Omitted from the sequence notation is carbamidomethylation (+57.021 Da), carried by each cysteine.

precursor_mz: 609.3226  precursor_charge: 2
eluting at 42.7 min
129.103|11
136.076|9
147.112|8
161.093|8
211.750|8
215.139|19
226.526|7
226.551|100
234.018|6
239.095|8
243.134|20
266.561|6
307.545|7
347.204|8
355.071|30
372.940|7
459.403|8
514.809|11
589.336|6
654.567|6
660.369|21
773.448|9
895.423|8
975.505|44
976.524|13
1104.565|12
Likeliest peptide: IESDLALETAR
How sure: secure
Alternatives: none in contention
Mass error: +0.6 ppm
Intensity explained: 35%
Bond coverage: 6 of 10
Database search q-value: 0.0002
Source protein: 2-methylcitrate dehydratase (FOMPIDRAFT_1024908, S8F7X0)
Fragment assignments: 215.139 is a2+, 243.134 is b2+, 347.204 is y3+, 589.336 is y5+, 660.369 is y6+, 773.448 is y7+, 975.505 is y9+, 1104.565 is y10+

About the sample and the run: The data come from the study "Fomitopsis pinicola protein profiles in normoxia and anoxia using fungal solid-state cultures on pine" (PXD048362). The origin of the sample is Fomitopsis pinicola. The peptides result from digestion with trypsin. The peptides were measured on Orbitrap Exploris 480.